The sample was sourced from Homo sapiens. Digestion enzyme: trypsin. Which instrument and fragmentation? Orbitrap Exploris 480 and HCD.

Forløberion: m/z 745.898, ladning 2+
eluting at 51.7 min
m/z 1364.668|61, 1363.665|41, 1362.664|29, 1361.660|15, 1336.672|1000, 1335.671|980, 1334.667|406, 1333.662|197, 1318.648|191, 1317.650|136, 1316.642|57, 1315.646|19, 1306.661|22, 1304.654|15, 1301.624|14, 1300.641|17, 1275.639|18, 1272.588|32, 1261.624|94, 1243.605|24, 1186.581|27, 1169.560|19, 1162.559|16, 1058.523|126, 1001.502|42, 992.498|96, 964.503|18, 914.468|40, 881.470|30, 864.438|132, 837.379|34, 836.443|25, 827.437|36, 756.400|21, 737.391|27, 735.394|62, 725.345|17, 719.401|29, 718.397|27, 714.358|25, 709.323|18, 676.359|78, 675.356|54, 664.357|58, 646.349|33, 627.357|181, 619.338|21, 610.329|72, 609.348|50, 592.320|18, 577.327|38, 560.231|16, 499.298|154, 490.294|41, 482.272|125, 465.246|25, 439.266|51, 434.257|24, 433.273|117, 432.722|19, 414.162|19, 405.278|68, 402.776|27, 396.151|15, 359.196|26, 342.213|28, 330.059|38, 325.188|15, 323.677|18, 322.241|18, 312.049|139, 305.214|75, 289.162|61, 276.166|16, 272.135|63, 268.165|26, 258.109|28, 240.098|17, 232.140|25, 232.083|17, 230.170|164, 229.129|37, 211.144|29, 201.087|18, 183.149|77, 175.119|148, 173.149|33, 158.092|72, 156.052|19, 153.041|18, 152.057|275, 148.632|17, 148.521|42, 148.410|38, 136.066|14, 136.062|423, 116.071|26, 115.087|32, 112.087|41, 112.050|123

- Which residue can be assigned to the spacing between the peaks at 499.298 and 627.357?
  The residue matching the gap of 128.059 is glutamine (Q), residue mass 128.059.

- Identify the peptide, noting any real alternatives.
  [TMTpro]-QGSSAEQPLGGR, very strong, 99%

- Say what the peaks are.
  imm R-NH3 = 112.09 | y1-NH3 = 158.09 | y1 = 175.12 | y2 = 232.14 | int PLG = 268.17 | y3-NH3 = 272.14 | y3 = 289.16 | whole tag = 305.21 | int PLGG = 325.19 | a1 = 405.28 | b1 = 433.27 | y5-NH3 = 482.27 | b2 = 490.29 | y5 = 499.30 | b3 = 577.33 | y6-NH3 = 610.33 | y6 = 627.36 | b4-H2O = 646.35 | b4 = 664.36 | b5 = 735.39 | precursor-NH3²⁺ = 737.39 | y7 = 756.40 | y8 = 827.44 | a6 = 836.44 | b6 = 864.44 | y9 = 914.47 | a7 = 964.50 | b7 = 992.50 | y10 = 1001.50 | y11 = 1058.52